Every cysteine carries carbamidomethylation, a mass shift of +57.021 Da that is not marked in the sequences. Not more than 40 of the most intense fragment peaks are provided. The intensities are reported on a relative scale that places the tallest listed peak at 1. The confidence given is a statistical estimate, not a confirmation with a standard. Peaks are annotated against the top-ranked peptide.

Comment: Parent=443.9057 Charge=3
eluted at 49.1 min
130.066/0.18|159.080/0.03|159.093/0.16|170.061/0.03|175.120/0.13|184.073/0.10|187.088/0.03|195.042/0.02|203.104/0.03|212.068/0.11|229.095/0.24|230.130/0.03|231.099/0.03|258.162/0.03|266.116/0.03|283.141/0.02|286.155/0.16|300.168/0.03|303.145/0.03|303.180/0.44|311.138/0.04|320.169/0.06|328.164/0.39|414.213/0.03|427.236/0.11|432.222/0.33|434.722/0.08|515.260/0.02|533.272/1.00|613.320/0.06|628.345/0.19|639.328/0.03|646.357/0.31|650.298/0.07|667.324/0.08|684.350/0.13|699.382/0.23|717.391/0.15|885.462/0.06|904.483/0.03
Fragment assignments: 175.120: y1 +R, 303.180: y2 +Q, 432.222: y3 +E, 533.272: y4 +T, 646.357: y5 +L, 717.391: y6 +A, 229.095: b2 +NN, 328.164: b3 +V, 427.236: b4 +V, 613.320: b5 +W, 684.350: b6 +A, 286.155: y2-17, 414.213: y3-18, 515.260: y4-18, 628.345: y5-18, 699.382: y6-18, 885.462: y7-18, 212.068: b2-17, 311.138: b3-17, 667.324: b6-17, 300.168: a3, 203.104: internal TE-28, 231.099: internal TE, 159.093: immonium W
Best candidate: NNVVWALTEQR, confident
Molecular formula: C58H92N18O18 | Precursor error: +8.7 ppm | Share of listed intensity explained: 85% | Bond coverage: 9 of 10 | Source protein: Tectonin beta-propeller repeat-containing protein 2 (TECPR2, O15040) | Residues: 944-954 | Species: Homo sapiens | Order taken from the database: none

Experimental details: Origin (species): Homo sapiens. Protease used: trypsin. Fragmentation mode: HCD.